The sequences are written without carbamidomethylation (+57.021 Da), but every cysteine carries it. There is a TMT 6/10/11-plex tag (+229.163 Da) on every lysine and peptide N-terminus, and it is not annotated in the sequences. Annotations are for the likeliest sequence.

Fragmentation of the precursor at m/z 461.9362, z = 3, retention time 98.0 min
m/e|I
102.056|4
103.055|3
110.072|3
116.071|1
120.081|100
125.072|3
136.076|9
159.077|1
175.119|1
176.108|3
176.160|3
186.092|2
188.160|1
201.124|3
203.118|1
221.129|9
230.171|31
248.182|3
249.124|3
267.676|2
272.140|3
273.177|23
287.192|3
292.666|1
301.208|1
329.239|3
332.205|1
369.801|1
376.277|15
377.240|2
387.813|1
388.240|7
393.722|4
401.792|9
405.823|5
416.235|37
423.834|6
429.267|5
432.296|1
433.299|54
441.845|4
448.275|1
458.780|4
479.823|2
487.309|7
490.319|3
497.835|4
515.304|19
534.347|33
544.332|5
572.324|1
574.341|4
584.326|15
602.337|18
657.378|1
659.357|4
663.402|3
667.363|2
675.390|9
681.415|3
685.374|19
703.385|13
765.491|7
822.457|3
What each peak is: E immonium 102.06; F immonium 120.08; internal TG 159.08; internal TF-CO 221.13; cleaved tag 230.17; internal TF 249.12; y3++ 267.68; b1 287.19; y4-H2O++ 332.21; y1 376.28; a2 388.24; b2 416.24; y2 433.30; a3 487.31; b3 515.30; y3 534.35; a4 574.34; b4-H2O 584.33; b4 602.34; y4-H2O 663.40; a5 675.39; y4 681.42; b5-H2O 685.37; b5 703.39
First choice: GEVSTFTGK (0.99)
Chemical formula: C56[13C]8H104N12[15N]2O19
Theoretical neutral mass: 1382.7811 Da
Error: +4.1 ppm
Cleavages seen: 8 of 8
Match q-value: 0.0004
Species: Mus musculus
Order not shown by the fragments: none

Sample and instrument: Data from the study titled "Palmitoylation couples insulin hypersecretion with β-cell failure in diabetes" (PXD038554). The sample was prepared from Mus musculus. The sample: material: pancreatic islets; extract: acyl-RAC palmitoylated protein enrichment. Proteins were subjected to digestion with trypsin. Spectrometer: Q Exactive HF.